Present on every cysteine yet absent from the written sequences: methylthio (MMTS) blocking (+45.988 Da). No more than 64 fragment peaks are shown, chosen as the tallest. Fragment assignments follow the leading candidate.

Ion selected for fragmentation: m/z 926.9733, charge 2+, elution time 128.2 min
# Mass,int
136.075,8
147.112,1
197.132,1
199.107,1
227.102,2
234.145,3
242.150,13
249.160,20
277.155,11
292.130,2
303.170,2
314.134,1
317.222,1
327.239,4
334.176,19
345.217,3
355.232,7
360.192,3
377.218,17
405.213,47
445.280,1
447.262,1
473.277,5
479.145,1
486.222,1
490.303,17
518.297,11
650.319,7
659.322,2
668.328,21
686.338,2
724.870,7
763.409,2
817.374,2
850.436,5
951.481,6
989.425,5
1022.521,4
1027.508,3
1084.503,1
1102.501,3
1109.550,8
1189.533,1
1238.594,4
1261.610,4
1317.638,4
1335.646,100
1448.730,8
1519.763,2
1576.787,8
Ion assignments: 147.112 -> y1 +K, 234.145 -> y2 +S, 650.319 -> y6, 763.409 -> y7 +I, 850.436 -> y8 +S, 951.481 -> y9 +T, 1022.521 -> y10 +A, 1109.550 -> y11 +S, 1238.594 -> y12 +E, 1335.646 -> y13 +P, 668.328 -> y13++, 1448.730 -> y14 +L, 724.870 -> y14++, 1519.763 -> y15 +A, 1576.787 -> y16 +G, 277.155 -> b2 +YI, 334.176 -> b3 +G, 405.213 -> b4 +A, 518.297 -> b5 +L, 1317.638 -> y13-H2O, 659.322 -> y13-H2O++, 249.160 -> a2, 377.218 -> a4, 490.303 -> a5, 199.107 -> int(PE-CO), 227.102 -> int(PE), 242.150 -> int(IGA), 314.134 -> int(PES), 355.232 -> int(IGAL), 486.222 -> int(PESAT), 136.075 -> imm. Y
Proposed sequence: YIGALPESATSIMGDISK
Probability: 99%
Modified residues: none
Formula: C81H133N19O28S
Monoisotopic mass: 1851.9288 Da
Matched intensity: 89%
Backbone bonds with an ion: 13 of 17
Source protein: Mesencephalic astrocyte-derived neurotrophic factor homolog (HPBE_LOCUS9231, A0A183FNV3)
Position in protein: 69-86
Species: Heligmosomoides polygyrus
Precursor neutral mass: 1851.932 Da
Cleavage: one end was not made by the enzyme

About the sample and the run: Sample source (organism): Heligmosomoides polygyrus bakeri. Proteins were proteolysed with trypsin. Instrument used: LTQ Orbitrap Elite.